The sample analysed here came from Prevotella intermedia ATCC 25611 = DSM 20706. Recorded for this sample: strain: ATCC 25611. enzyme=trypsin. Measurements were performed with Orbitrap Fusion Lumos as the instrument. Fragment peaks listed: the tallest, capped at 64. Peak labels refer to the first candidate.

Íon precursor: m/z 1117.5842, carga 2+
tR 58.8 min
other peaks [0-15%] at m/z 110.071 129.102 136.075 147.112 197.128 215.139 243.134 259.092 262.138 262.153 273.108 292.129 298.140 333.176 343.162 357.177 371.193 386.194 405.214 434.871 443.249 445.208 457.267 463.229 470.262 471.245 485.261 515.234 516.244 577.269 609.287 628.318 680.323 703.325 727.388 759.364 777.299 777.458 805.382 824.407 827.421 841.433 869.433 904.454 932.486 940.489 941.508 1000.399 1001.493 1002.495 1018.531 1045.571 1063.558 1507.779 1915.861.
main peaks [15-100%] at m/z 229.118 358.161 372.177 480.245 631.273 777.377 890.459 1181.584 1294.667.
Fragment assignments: 147.112 -> y1; 262.138 -> y2; 333.176 -> y3; 480.245 -> y4; 609.287 -> y5; 680.323 -> y6; 777.377 -> y7; 890.459 -> y8; 1181.584 -> y10; 1294.667 -> y11; 1507.779 -> y13; 243.134 -> b2; 372.177 -> b3; 485.261 -> b4; 727.388 -> b6; 841.433 -> b7; 129.102 -> y1-H2O; 759.364 -> y7-H2O; 1001.493 -> y9-NH3; 824.407 -> b7-NH3; 215.139 -> a2; 457.267 -> a4; 259.092 -> int(EE); 292.129 -> int(YQ); 298.140 -> int(PAE); 343.162 -> int(ENV); 357.177 -> int(IEN); 405.214 -> int(IYQ); 445.208 -> int(PAEF); 470.262 -> int(IIEN); 516.244 -> int(PAEFA); 631.273 -> int(PAEFAD); 136.075 -> imm Y; 1002.495 -> y9-NH3+i
Likeliest peptide: IEEIIENVIYQIPAEFADK [secure, 99%]
Theoretical neutral mass: 2233.1518 Da | Mass error: +0.9 ppm | Explained intensity: 68% | Source protein: Cell division protein FtsA (ftsA, A0AAJ3RJ59) | Observed mass: 2233.154 Da